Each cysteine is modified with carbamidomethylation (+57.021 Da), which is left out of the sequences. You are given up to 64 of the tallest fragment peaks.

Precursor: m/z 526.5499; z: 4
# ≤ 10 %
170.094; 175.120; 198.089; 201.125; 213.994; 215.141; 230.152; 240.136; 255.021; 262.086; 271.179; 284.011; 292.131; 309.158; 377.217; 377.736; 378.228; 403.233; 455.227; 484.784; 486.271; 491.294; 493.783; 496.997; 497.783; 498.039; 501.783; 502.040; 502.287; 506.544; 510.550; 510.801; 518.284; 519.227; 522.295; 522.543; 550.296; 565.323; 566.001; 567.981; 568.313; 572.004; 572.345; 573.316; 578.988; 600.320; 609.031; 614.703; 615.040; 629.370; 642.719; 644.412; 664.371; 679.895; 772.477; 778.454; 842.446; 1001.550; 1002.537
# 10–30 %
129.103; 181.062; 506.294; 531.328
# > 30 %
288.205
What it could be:
1) NM[+15.9949]KEILTKKNDQIKDLR (very high)
Formula: C89H159N27O29S
Calculated monoisotopic mass: 2102.1518 Da
Precursor mass error: +8.9 ppm
Share of listed intensity explained: 61%
Bond coverage: 15 of 16
Stretches of unproven order: N10-D11
Interpreted peaks: 175.120 [y1]; 198.089 [b2-CH4SO]; 215.141 [int. LT]; 230.152 [int. TK]; 262.086 [b2]; 271.179 [y2-NH3]; 288.205 [y2]; 377.217 [y9+++]; 377.736 [y6-H2O++]; 378.228 [y6-NH3++]; 403.233 [y3]; 455.227 [b4-CH4SO]; 486.271 [int. KKND]; 491.294 [y12+++]; 498.039 [y16++++]; 510.550 [p-CH4SO++++]; 510.801 [p-CH4SO++++ 13C]; 519.227 [b4]; 522.295 [p-NH3++++]; 522.543 [p-NH3++++ 13C]; 531.328 [y4]; 565.323 [y9++]; 568.313 [b5-CH4SO]; 572.004 [y14+++]; 614.703 [y15+++]; 629.370 [y10++]; 644.412 [y5]; 679.895 [y11++]; 772.477 [y6]; 1001.550 [y8]

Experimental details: The sample was sourced from Homo sapiens. Digestion: trypsin. Note that fragmentation was by HCD.